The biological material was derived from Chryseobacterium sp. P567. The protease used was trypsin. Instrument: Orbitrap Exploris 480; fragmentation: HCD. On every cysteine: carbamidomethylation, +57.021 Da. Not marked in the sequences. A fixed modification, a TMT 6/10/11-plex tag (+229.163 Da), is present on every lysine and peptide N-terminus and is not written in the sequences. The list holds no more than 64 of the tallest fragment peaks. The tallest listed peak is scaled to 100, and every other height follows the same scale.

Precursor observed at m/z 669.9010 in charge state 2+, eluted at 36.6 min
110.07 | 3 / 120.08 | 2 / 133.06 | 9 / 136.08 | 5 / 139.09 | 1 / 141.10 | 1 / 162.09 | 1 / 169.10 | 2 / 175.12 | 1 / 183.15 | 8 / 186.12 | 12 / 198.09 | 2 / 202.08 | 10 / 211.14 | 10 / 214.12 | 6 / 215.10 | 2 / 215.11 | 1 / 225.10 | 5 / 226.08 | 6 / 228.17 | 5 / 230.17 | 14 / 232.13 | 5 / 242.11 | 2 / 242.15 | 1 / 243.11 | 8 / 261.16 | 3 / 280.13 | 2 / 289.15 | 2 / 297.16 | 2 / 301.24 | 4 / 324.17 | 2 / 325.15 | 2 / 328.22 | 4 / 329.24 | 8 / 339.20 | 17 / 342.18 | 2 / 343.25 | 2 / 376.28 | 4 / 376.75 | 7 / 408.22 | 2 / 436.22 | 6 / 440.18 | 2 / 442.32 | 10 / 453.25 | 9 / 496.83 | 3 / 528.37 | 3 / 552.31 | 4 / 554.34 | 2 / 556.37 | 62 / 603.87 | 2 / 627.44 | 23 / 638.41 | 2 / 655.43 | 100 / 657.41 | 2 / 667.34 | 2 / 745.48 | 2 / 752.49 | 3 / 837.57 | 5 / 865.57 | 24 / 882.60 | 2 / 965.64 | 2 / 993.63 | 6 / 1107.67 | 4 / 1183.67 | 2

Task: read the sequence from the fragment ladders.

The precursor at m/z 669.9010 with charge 2+ has a neutral mass of 1337.787 Da.

b-ion ladder, read starting at the N-terminus, from a single proton (1.007):
b1 329.24: +328.23 = V with the terminal +229.16
b2 442.32: +113.08 = L/I
b3 556.37: +114.05 = N
b4 655.43: +99.06 = V
b5 752.49: +97.06 = P
b6 865.57: +113.08 = L/I
b7 993.63: +128.06 = Q
b8 1107.67: +114.04 = N
Last b -> MH+ - H2O (whole peptide): 213.11 = perhaps G + R, or N + V (order unknown)

So far the sequence reads VLNVPLQN<213.11>, with masses in place of the unread parts. L stands for leucine or isoleucine, which have the same mass.

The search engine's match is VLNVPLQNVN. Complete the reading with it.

VN accounts for the 213.11 gap (calc. 213.111).
Its calculated mass is 1337.787 Da, and the precursor gives 1337.787.

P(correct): 0.99
Explained peaks: y1+ at 133.06 | y2+ at 232.13 | b1+ at 329.24 | b2+ at 442.32 | b3+ at 556.37 | b4+ at 655.43 | b5+ at 752.49 | b6+ at 865.57 | b7+ at 993.63 | b8+ at 1107.67 | y2-H2O+ at 214.12 | y2-NH3+ at 215.10 | y6-NH3+ at 667.34 | b4-NH3+ at 638.41 | a1+ at 301.24 | a3+ at 528.37 | a4+ at 627.44 | a6+ at 837.57 | a7+ at 965.64 | PL-CO internal at 183.15 | PL internal at 211.14 | QN-CO internal at 215.11 | LQ internal at 242.15 | QN internal at 243.11 | PLQ internal at 339.20 | QNV internal at 342.18 | PLQN internal at 453.25 | PLQNV internal at 552.31 | cleaved tag at 230.17